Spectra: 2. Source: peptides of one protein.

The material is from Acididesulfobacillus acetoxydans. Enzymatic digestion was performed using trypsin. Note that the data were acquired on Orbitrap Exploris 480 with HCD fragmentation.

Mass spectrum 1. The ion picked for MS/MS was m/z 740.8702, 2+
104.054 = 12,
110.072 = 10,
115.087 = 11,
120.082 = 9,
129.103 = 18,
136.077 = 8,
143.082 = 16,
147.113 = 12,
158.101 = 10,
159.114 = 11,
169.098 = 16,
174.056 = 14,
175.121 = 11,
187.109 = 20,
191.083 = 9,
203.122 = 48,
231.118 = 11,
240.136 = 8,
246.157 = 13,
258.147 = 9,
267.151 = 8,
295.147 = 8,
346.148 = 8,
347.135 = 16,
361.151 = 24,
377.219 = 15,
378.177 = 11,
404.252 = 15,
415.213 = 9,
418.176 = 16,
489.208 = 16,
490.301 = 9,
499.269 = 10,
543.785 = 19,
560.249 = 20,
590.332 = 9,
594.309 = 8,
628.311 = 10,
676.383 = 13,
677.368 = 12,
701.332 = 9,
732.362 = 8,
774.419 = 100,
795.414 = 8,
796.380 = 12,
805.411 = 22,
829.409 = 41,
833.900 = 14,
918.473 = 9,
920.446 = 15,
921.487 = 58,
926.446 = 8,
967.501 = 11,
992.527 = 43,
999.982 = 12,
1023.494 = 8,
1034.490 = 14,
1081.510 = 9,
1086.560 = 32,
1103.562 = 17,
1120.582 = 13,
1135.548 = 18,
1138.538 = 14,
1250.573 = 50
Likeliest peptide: AAW(+31.99)QAFPSWKEK [90%]
Peak annotations: a2 at 115.087, imm F at 120.082, y1-H2O at 129.103, b2 at 143.082, y1 at 147.113, y2-H2O at 258.147, b3 at 361.151, y3 at 404.252, int AW(+31.99)Q at 418.176, b4 at 489.208, int PSWK at 499.269, b5 at 560.249, y4 at 590.332, int PSWKE at 628.311, y5 at 677.368, precursor-NH3²⁺ at 732.362, y6 at 774.419, y7 at 921.487, y8 at 992.527, y9-NH3 at 1103.562, y9 at 1120.582

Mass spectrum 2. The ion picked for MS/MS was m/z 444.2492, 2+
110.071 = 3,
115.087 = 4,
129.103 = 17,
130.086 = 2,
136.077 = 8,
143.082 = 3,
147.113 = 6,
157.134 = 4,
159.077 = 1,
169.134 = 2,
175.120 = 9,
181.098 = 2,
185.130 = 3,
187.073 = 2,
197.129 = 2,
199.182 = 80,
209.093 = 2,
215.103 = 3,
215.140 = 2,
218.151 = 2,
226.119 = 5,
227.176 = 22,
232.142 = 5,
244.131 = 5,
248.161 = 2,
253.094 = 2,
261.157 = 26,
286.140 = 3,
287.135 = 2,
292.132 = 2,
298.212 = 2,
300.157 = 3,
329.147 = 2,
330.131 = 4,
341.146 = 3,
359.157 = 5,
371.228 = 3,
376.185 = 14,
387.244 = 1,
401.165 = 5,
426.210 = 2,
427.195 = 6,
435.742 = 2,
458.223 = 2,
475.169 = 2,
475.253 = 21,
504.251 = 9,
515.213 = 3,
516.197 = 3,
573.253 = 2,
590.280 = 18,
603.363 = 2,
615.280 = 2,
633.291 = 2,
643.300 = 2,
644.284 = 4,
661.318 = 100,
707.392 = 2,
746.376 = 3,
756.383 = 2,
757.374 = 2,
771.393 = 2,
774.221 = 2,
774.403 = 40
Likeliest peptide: ILADVDNK [99%]
Peak annotations: y1-H2O at 129.103, y1-NH3 at 130.086, y1 at 147.113, int LA-CO at 157.134, int AD-CO at 159.077, int LA at 185.130, int AD at 187.073, a2 at 199.182, int DV at 215.103, b2 at 227.176, y2-NH3 at 244.131, y2 at 261.157, int ADV at 286.140, b3 at 298.212, int LAD at 300.157, int VDN at 329.147, int DVD at 330.131, y3-NH3 at 359.157, y3 at 376.185, int ADVD at 401.165, y4-NH3 at 458.223, y4 at 475.253, y5-NH3 at 573.253, y5 at 590.280, y6 at 661.318, y7-NH3 at 757.374, y7 at 774.403

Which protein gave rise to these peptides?
Aldehyde dehydrogenase B (DEACI_0771, A0A8S0WW96).

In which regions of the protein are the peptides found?
AAWQAFPSWKEK (54-65), ILADVDNK (373-380).

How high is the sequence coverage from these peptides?
Covered: 20 of 491 residues = 4%.